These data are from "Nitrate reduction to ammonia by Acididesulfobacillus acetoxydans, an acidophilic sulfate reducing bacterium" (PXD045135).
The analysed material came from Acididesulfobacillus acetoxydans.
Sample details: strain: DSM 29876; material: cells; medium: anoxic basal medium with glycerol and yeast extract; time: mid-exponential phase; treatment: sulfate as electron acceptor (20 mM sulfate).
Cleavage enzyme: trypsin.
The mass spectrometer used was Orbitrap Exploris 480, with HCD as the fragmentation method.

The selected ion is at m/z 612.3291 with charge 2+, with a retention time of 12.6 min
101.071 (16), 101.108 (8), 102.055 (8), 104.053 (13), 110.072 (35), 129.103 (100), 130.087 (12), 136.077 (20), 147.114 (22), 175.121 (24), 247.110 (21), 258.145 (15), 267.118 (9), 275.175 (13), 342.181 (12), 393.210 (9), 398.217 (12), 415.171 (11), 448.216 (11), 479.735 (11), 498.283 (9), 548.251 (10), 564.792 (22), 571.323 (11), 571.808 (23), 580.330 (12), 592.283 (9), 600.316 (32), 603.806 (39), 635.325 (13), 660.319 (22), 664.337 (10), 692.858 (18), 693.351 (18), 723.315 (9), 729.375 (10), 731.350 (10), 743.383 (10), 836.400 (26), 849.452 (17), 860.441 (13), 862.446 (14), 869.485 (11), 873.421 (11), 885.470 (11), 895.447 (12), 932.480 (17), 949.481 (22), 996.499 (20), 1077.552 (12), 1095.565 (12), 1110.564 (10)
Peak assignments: y1 = 147.114, y2 = 275.175, y8 = 849.452, y9 = 996.499, y10 = 1095.565, b8 = 836.400, b9 = 949.481, b10 = 1077.552, y1-H2O = 129.103, y1-NH3 = 130.087, y2-NH3 = 258.145, y5-NH3 = 571.323, b9-NH3 = 932.480, a1 = 101.108, precursor-CH4SO++ = 580.330, precursor-NH3++ = 603.806, imm. Q = 101.071, imm. E = 102.055, imm. M = 104.053
Sequences that fit:
1. KVM(ox)GFGAEIQK, 0.99
Chemical formula: C54H90N14O16S; Calculated monoisotopic mass: 1222.6380 Da; Cleavages seen: 6 of 10; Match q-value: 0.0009; Source protein: ATP-dependent Clp protease ATP-binding subunit ClpX (clpX, A0A8S0WKL2); Location: 262-272; Taxon: Acididesulfobacillus acetoxydans; Order taken from the database: G4-E8